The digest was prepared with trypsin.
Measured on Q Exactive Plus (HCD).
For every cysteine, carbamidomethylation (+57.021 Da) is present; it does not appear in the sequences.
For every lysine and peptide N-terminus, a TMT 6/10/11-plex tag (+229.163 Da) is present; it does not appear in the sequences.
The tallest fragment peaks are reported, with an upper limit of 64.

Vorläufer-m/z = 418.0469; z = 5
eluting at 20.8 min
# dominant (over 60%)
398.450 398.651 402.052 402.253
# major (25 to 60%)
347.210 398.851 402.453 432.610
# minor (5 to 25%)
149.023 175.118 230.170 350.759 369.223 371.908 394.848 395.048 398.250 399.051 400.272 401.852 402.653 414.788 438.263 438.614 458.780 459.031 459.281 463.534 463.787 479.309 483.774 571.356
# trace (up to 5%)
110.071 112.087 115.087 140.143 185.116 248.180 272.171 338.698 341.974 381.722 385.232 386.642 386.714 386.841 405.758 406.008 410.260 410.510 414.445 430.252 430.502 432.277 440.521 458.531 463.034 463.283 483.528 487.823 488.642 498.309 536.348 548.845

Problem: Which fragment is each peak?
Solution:
mz,ion
175.118,y1+ +R
272.171,y2+ +P
369.223,y3+ +P
185.116,y3++
347.210,y6++ +PAR
350.759,b2++ +IK
414.788,b3++ +Q
479.309,b4++ +E
371.908,b5+++ +R
338.698,y6-NH3++
381.722,y7-H3PO4++
438.263,y8-H3PO4++
548.845,b5-NH3++
398.450,parent-H3PO4^5
414.445,parent-H2O^5
112.087,R-NH3 immonium
230.170,intact tag
398.651,parent-H3PO4^5 13C
398.851,parent-H3PO4^5 13C2
399.051,parent-H3PO4^5 13C3

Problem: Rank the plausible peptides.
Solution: IKQERLS(ph)PARPPR
Match probability: 99%

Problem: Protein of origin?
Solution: Smad nuclear-interacting protein (snip1, Q4V8W8), residues 19 to 31.

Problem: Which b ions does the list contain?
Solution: b2, b3, b4 and b5.

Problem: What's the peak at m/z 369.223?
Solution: The ion observed at m/z 369.223 is y3+. It represents the last 3 residues (PPR), charge 1+.

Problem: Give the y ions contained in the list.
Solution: y1, y2, y3 and y6.